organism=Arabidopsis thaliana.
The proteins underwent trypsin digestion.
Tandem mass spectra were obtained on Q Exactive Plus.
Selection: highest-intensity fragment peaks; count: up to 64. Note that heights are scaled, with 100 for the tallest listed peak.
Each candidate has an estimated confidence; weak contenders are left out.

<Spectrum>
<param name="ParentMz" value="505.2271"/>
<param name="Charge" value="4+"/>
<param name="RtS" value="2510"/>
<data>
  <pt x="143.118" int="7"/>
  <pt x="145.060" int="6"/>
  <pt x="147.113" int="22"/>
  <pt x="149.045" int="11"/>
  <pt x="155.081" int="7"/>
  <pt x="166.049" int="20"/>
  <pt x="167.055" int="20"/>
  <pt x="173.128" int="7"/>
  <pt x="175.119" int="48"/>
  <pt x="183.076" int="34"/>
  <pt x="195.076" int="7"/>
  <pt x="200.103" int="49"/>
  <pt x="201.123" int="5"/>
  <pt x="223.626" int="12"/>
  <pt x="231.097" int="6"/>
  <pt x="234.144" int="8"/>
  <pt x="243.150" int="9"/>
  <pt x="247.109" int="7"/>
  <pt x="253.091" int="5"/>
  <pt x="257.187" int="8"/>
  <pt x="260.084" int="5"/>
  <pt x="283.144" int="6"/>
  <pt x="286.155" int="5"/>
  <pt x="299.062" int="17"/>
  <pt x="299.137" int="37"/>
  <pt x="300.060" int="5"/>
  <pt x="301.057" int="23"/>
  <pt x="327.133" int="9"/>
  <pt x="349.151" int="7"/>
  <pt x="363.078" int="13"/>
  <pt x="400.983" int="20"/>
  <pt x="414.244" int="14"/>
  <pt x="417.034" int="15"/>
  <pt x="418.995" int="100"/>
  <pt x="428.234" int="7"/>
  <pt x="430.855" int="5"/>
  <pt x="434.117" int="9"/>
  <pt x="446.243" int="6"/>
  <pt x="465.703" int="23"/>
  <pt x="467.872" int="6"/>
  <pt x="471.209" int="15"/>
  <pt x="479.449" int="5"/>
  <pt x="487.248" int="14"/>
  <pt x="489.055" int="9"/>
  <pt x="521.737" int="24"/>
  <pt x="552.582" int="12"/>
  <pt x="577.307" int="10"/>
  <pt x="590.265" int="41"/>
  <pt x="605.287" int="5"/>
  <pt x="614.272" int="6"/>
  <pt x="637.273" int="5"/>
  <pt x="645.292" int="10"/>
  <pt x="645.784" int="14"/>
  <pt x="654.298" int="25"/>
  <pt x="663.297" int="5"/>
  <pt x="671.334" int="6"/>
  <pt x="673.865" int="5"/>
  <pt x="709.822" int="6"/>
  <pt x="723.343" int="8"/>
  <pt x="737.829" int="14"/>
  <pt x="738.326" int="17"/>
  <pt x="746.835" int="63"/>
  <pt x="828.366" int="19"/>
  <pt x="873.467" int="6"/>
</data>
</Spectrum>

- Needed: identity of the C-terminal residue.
  R, that is, arginine.

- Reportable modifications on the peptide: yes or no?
  No, none to report.

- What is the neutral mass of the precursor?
  Computed: 2016.879 Da. Method: (m/z − 1.00728) × 4.

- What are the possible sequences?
  AQYYGQQHTGGEHDRDR (confidence 0.99)

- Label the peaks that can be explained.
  [(175.119, "y1+"), (446.243, "y3+"), (223.626, "y3++"), (471.209, "y8++"), (521.737, "y9++"), (590.265, "y10++"), (654.298, "y11++"), (746.835, "y13++"), (828.366, "y14++"), (552.582, "y14+++"), (200.103, "b2+"), (428.234, "y3-H2O+"), (645.292, "y11-H2O++"), (645.784, "y11-NH3++"), (709.822, "y12-NH3++"), (737.829, "y13-H2O++"), (738.326, "y13-NH3++"), (183.076, "b2-NH3+"), (253.091, "int(HD)"), (299.137, "int(YY-CO)"), (327.133, "int(YY)"), (349.151, "int(YGQ)")]

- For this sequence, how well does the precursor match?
  From the calculated m/z, 505.2269, an error of +0.3 ppm follows.

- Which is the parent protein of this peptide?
  Oleosin 18.5 kDa (At4g25140, P29525), residues 149 to 165 (other genes whose proteins hold it: 1).